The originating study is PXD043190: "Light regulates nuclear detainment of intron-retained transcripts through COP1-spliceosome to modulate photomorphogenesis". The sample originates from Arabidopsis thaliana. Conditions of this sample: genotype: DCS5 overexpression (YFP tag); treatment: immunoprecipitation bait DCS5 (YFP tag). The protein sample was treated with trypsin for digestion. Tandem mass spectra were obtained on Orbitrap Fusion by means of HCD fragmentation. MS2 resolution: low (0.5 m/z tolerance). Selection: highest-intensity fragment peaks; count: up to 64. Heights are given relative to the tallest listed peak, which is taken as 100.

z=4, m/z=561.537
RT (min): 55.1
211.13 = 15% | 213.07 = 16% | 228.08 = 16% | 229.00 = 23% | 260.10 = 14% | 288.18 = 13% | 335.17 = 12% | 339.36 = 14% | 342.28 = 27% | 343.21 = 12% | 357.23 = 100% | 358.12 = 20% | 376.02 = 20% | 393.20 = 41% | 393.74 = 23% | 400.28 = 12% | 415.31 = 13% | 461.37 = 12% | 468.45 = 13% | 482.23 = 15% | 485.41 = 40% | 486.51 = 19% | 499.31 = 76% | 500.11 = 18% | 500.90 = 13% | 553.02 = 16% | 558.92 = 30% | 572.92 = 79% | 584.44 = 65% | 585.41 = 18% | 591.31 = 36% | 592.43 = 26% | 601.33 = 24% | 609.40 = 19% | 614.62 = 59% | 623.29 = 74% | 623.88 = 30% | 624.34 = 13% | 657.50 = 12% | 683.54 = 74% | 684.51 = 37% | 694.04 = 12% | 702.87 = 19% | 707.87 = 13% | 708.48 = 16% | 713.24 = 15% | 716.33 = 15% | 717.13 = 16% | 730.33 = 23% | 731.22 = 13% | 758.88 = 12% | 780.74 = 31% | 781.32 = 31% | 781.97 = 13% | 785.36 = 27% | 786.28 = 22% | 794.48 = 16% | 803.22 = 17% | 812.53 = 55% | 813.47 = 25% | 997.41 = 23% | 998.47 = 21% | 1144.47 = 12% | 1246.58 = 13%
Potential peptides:
1. GHFGRDDPDFTWEVVKPLK | 0.99
PTMs: none
Molecular formula: C104H151N27O29
Cleavages seen: 10 of 18
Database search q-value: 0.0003
Measured neutral mass: 2242.119 Da
Specificity: one end was not made by the enzyme
Residues whose order the peaks leave open: G1-D7, P8-D9, L18-K19
Annotated peaks:
260.10  y2
342.28  y6(2+) or b3
357.23  y3
358.12  y3 M+1
393.20  b7(2+)
485.41  y4
499.31  b9(2+)
572.92  b10(2+)
584.44  y5
585.41  y5 M+1
623.29  b11(2+)
683.54  y6
684.51  y6 M+1
716.33  b12(2+)
780.74  b13(2+)
785.36  b7
812.53  y7
813.47  y7 M+1
997.41  b9
1144.47  b10